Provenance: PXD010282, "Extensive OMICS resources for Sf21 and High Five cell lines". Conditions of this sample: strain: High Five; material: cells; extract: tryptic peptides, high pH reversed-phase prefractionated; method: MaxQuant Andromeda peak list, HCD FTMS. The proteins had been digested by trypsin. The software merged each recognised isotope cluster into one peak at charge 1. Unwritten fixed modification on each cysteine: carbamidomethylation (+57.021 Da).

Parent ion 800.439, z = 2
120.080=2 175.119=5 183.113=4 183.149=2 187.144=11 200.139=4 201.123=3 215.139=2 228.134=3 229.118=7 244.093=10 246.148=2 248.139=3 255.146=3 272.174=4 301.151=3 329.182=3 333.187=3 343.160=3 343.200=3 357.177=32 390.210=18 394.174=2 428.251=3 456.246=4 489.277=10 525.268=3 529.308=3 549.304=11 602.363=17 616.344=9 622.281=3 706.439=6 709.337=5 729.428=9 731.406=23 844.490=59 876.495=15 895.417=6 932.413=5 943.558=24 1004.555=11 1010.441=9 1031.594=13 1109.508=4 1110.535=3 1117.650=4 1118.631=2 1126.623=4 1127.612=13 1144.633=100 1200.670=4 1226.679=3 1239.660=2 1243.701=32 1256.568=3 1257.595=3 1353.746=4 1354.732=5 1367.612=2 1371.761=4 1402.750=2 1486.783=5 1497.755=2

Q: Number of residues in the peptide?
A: Residues: 15.

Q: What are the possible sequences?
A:
1) IDQVNSVLELVGSAR: high, 98%

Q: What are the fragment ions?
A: y1 (175.119), int(QV-CO) (200.139), a2 (201.123), int(QV) (228.134), b2 (229.118), int(DQ) (244.093), int(VNS) (301.151), a3 (329.182), y3 (333.187), int(DQV) (343.160), b3 (357.177), y4 (390.210), a4 (428.251), b4 (456.246), y5 (489.277), y6 (602.363), y7 (731.406), y8 (844.490), y9 (943.558), y11-H2O (1126.623), y11-NH3 (1127.612), y11 (1144.633), y12-NH3 (1226.679), y12 (1243.701), y13-H2O (1353.746), b13 (1354.732), y13 (1371.761), y14 (1486.783)

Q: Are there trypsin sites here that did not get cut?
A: Count: 0.

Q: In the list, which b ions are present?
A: b2, b3, b4 and b13.

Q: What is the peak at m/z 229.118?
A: The peak at m/z 229.118 is the ion b2, which here means the first 2 residues (ID), charge 1+.